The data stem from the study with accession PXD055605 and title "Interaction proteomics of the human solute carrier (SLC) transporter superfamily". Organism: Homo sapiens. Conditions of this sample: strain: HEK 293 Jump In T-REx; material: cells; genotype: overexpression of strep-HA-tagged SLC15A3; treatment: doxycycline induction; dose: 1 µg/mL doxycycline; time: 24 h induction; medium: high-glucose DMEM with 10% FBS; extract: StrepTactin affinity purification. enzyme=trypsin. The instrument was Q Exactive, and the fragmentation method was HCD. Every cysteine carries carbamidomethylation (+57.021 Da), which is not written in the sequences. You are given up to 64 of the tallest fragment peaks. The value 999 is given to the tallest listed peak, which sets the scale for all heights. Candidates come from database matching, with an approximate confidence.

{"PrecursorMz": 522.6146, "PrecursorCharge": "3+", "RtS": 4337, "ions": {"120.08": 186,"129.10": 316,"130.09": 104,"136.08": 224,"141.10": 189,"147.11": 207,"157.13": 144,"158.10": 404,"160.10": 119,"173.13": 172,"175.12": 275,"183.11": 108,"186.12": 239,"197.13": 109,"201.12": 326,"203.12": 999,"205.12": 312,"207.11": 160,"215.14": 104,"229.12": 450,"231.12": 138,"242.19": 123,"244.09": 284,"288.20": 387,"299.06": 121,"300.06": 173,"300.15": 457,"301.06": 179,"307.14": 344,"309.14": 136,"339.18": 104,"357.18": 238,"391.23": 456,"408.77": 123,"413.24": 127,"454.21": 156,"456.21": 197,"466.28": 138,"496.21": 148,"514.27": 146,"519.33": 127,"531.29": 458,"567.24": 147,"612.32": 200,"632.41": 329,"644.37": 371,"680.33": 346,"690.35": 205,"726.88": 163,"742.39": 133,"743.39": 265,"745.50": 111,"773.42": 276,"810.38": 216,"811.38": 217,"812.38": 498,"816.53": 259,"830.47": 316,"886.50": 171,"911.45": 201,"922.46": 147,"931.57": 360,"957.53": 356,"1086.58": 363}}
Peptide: ISAAHEALEINEIR (prob. 99%)
Formula: C67H112N20O23; Precursor error: +0.7 ppm; Matched intensity: 28%; Backbone bonds with an ion: 11 of 13; Taxon: Homo sapiens; Observed mass: 1564.822 Da; Order not fixed by the main ion series: N11-E12
Interpreted peaks: 173.13 (a2), 175.12 (y1), 183.11 (b2-H2O), 201.12 (b2), 288.20 (y2), 357.18 (int(EIN)), 531.29 (y4), 612.32 (y10²⁺), 644.37 (y5), 680.33 (b7), 726.88 (y13²⁺), 773.42 (y6), 886.50 (y7), 922.46 (b9), 957.53 (y8), 1086.58 (y9)
Probable second peptide in the scan: IDAIIKPFK (2+), giving 147.11 (y1), 229.12 (b2), 300.15 (b3), 391.23 (y3), 413.24 (b4), 519.33 (y4), 632.41 (y5), 745.50 (y6), 816.53 (y7), 931.57 (y8)